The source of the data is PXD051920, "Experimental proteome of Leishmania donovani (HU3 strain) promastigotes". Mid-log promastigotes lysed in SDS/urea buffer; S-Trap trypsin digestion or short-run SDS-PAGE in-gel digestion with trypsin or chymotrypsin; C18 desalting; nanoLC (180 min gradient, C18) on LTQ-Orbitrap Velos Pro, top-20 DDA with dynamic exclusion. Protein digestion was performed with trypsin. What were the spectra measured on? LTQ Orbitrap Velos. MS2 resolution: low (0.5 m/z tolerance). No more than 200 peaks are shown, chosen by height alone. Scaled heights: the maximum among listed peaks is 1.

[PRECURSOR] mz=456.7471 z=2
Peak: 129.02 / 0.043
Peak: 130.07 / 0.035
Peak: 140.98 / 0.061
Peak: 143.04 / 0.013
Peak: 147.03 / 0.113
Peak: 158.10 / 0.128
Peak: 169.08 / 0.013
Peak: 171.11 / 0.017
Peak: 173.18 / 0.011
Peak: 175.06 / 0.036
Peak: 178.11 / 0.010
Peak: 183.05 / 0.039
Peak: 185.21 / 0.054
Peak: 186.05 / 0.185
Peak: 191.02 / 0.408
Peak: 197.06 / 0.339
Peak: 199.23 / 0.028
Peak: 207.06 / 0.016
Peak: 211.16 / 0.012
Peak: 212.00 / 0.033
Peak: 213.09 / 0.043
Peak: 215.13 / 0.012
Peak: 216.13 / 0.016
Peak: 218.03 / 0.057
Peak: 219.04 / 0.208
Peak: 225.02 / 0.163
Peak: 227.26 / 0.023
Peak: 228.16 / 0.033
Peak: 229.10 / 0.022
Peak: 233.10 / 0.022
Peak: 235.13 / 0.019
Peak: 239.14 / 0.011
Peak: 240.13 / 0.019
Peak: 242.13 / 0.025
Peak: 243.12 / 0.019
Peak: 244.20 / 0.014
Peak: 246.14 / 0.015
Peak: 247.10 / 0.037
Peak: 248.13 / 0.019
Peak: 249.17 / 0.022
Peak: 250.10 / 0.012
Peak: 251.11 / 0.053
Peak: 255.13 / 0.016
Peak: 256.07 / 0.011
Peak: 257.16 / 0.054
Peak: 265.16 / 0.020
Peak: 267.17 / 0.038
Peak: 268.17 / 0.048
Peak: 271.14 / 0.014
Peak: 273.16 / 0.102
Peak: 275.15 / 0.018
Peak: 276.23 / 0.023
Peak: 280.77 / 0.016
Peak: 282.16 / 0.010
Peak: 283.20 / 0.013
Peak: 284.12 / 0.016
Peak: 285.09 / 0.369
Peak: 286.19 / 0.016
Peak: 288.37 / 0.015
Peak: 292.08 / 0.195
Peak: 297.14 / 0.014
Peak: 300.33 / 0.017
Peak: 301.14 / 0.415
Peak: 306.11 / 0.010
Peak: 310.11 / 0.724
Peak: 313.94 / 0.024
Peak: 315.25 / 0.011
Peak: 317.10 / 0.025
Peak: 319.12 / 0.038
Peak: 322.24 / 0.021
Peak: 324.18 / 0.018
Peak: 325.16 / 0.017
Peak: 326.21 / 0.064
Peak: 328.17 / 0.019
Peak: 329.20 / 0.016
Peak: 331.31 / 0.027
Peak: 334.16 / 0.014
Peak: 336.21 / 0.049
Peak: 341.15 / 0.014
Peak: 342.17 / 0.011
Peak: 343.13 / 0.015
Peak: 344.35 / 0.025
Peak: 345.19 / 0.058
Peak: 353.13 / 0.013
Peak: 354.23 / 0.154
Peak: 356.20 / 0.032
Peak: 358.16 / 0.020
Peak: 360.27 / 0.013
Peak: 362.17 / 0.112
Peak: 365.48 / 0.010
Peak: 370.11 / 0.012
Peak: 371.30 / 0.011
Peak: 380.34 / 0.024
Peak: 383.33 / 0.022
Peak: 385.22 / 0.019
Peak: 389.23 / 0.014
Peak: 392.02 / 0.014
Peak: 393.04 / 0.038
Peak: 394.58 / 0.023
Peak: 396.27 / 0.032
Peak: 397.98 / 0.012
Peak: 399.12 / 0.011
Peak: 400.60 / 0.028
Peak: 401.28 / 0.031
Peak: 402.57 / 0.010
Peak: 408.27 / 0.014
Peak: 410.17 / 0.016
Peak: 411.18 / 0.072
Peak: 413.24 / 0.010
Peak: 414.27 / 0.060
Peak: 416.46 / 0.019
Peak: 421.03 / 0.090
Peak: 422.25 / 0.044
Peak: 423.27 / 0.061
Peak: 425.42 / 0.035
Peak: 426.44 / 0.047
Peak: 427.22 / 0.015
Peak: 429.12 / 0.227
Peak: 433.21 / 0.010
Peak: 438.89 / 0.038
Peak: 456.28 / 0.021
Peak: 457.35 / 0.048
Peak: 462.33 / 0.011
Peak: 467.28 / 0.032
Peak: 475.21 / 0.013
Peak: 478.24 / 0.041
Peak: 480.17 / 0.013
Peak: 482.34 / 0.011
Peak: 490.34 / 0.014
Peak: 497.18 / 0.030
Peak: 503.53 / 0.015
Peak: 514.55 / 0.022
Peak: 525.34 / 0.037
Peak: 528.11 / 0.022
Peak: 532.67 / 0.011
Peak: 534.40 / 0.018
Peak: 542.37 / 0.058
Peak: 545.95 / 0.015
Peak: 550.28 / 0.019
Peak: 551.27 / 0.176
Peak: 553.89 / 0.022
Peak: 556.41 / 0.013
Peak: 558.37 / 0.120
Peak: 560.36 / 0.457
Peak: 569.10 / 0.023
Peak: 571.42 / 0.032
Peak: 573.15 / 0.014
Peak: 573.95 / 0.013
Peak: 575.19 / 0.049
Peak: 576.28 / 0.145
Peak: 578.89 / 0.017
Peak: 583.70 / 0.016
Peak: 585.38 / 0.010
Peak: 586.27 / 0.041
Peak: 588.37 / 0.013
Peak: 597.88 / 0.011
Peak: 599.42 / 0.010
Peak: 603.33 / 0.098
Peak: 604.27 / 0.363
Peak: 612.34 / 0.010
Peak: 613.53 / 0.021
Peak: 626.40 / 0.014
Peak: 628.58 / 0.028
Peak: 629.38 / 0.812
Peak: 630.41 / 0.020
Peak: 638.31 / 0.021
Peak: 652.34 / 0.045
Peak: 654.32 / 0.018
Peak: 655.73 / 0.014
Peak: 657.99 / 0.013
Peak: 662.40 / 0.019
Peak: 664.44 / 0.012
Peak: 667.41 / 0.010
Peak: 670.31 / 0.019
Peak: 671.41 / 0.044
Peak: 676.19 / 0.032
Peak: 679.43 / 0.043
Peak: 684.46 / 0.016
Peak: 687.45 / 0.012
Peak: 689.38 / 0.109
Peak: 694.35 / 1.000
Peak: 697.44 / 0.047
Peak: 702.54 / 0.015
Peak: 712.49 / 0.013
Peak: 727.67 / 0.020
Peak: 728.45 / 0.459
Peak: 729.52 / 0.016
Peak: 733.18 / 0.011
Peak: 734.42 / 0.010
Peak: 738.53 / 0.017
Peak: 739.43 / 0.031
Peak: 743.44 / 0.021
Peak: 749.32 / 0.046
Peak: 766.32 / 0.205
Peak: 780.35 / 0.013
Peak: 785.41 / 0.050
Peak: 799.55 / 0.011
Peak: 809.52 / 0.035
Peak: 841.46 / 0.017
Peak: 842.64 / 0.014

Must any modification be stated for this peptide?
Yes, this peptide carries methylation on E3.

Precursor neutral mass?
911.480 Da, from (m/z − 1.00728) × 2.

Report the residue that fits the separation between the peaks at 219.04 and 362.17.
Peak-to-peak difference 143.13; matches glutamate (E) with methylation, residue mass 143.06.

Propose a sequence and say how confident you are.
AFE(+14.02)QLYK (confidence 0.90)

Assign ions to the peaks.
147.03 is y1; 310.11 is y2; 423.27 is y3; 551.27 is y4; 694.35 is y5; 421.03 is y6^2; 219.04 is b2; 362.17 is b3; 603.33 is b5; 766.32 is b6; 129.02 is y1-18; 292.08 is y2-18; 586.27 is b5-17; 749.32 is b6-17; 191.02 is a2